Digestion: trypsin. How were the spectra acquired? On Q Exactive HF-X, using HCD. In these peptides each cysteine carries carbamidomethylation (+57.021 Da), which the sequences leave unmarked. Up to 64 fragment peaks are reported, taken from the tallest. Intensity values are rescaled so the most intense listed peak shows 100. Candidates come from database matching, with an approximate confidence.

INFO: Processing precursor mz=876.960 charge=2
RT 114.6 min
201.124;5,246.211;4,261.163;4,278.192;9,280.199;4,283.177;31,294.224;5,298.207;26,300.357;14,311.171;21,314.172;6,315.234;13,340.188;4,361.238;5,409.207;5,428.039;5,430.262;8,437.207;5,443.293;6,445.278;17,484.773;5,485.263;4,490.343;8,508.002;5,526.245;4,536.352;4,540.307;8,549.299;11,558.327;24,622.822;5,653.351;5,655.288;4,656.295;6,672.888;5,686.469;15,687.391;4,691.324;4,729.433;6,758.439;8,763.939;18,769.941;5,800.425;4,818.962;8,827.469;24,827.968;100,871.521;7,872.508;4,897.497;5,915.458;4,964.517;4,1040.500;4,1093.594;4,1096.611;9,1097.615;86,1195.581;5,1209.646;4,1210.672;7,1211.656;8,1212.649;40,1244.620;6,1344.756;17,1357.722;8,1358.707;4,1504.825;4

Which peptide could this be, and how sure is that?
  AGS[+79.9663]LK[+4.0251]DPEIAELFFK[+4.0251]: 0.99

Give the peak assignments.
298.21 y2 +FK[+4.0251], 445.28 y3 +F, 687.39 y5 +EL, 758.44 y6 +A, 871.52 y7 +I, 1097.62 y9 +PE, 1212.65 y10 +D, 1344.76 y11 +K[+4.0251], 672.89 y11 2+, 729.43 y12 2+ +L, 656.30 b6, 540.31 y9-H2O 2+, 763.94 y13-H3PO4 2+, 311.17 b4-H3PO4, 443.29 b5-H3PO4, 558.33 b6-H3PO4, 897.50 b9-H3PO4, 484.77 b10-H3PO4 2+, 549.30 b11-H3PO4 2+, 1210.67 b12-H3PO4, 1357.72 b13-H3PO4, 827.97 precursor-H3PO4 2+, 246.21 int LK[+4.0251], 314.17 int EIA, 340.19 int PEI, 361.24 int LK[+4.0251]D, 653.35 int PEIAEL

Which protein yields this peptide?
Serine/threonine-protein kinase TAO1 (TAOK1, Q7L7X3), residues 7 to 21.

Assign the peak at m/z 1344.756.
It is y11 at m/z 1344.756: the last 11 residues (KDPEIAELFFK), charge 1+.